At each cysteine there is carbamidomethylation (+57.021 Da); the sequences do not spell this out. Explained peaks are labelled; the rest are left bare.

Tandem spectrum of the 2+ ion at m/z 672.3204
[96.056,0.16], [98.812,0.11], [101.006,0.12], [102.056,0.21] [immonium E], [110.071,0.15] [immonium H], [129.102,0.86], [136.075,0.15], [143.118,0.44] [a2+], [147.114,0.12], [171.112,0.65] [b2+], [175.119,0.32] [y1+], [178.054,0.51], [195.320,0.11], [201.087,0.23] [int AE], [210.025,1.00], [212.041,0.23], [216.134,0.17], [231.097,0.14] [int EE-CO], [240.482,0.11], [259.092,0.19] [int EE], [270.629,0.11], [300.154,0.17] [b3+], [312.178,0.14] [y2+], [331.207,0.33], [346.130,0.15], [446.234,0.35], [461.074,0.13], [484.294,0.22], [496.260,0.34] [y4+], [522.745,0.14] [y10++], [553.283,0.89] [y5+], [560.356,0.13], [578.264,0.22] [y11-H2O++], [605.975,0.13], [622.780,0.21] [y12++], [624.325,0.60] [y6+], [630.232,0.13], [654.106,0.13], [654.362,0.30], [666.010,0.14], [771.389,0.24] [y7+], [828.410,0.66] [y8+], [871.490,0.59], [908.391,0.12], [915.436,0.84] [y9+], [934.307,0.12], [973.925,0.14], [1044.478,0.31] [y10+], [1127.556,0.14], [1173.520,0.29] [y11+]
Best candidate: VAEESGFAGPSHR (prob. 99%)
Modified residues: none | Molecular formula: C57H86N18O20 | Error: -0.2 ppm | Explained intensity: 51% | Observed mass: 1342.626 Da | Order not fixed by the main ion series: P10-S11

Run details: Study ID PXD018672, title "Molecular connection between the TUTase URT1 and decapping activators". Sample source (organism): Arabidopsis thaliana. enzyme=trypsin.